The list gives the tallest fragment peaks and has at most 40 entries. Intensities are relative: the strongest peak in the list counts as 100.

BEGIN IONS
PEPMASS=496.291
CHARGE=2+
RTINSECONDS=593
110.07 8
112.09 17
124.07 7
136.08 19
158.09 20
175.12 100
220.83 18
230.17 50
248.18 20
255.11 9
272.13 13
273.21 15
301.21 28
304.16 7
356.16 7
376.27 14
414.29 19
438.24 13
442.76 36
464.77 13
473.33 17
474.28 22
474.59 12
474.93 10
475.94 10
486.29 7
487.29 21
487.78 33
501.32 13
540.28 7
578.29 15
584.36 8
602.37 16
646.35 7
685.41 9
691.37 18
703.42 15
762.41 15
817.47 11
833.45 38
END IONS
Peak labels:
y1 175.12
y5 578.29
y6 691.37
b1 301.21
b2 414.29
b3 501.32
b4 602.37
b5 703.42
b6 817.47
y1-NH3 158.09
y2-NH3 272.13
b4-H2O 584.36
b5-H2O 685.41
a1 273.21
a3 473.33
p-H2O++ 487.29
p-NH3++ 487.78
Imm-R-NH3 112.09
tag ion 230.17
Likeliest peptide: (+229.16)-AISTTNR
Probability correct: 0.99
Other candidates: none
Formula: C38[13C]4H75N12[15N]O14 | Monoisotopic mass: 990.5661 Da | Share of listed intensity explained: 59% | Bonds covered: 6 of 6 | Source protein: 3-isopropylmalate dehydratase large subunit (leuC, A0A6P1ZH56) | Residues: 377-383 | Species: Oceanidesulfovibrio marinus | Precursor neutral mass: 990.567 Da | Residues the ladder does not order: none

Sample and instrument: In terms of species, the sample is from Oceanidesulfovibrio marinus. Sample details: run type: fraction series; strain: CS1; material: cells. Enzymatic digestion was performed using trypsin. Measured on Q Exactive Plus (HCD).